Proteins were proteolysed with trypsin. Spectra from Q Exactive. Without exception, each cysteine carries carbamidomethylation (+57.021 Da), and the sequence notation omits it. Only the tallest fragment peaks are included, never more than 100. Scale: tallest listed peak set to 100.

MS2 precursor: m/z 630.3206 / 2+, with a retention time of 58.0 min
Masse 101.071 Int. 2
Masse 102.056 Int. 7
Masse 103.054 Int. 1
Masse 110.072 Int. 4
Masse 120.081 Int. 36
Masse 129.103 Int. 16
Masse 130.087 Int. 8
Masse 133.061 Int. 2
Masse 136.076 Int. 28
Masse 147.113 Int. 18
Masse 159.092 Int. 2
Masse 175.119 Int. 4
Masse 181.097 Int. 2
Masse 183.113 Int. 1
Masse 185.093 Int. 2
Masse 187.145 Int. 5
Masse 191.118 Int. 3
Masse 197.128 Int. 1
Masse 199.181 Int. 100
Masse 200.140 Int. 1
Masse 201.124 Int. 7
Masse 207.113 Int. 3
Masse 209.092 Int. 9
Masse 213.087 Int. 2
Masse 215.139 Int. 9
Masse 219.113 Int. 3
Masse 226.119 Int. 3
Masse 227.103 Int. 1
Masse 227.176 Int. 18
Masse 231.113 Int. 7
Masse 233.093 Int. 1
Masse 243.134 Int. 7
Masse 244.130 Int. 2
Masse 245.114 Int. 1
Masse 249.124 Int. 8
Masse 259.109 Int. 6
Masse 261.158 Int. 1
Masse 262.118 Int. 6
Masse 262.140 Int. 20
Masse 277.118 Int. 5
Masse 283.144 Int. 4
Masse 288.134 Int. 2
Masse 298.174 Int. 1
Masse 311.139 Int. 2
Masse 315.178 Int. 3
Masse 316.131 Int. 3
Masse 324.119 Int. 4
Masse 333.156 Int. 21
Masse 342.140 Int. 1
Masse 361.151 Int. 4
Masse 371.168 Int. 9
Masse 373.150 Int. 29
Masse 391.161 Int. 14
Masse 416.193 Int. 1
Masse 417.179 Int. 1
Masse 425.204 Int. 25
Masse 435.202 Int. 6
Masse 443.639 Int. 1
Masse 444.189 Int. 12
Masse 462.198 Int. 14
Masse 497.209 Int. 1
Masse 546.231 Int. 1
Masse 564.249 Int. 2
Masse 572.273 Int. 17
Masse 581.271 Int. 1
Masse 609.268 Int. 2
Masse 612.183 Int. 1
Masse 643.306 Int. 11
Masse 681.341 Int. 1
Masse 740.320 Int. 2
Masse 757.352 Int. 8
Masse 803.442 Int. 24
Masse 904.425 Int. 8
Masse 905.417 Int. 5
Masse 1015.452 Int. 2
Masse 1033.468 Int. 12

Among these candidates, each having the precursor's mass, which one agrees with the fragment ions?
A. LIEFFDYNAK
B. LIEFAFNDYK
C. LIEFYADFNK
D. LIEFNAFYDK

Candidate D. Compare the matched b and y ions: 5 for A, 6 for B, 6 for C and 9 for D.

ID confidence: 99%
Peak assignments:
y1+: 147.113
y2+: 262.140
y3+: 425.204
y4+: 572.273
y5+: 643.306
y6+: 757.352
y7+: 904.425
y8+: 1033.468
b2+: 227.176
y1-H2O+: 129.103
y1-NH3+: 130.087
y2-H2O+: 244.130
y2-NH3+: 245.114
y6-NH3+: 740.320
y8-H2O+: 1015.452
a2+: 199.181
internal AF-CO: 191.118
internal IE-CO: 215.139
internal AF: 219.113
internal IE: 243.134
internal EF-CO: 249.124
internal EF-H2O: 259.109
internal FN: 262.118
internal EF: 277.118
internal FY-CO: 283.144
internal FY: 311.139
internal FNA: 333.156
internal EFN-H2O: 373.150
internal EFN: 391.161
internal EFNA: 462.198
Imm-E: 102.056
Imm-F: 120.081
Imm-Y: 136.076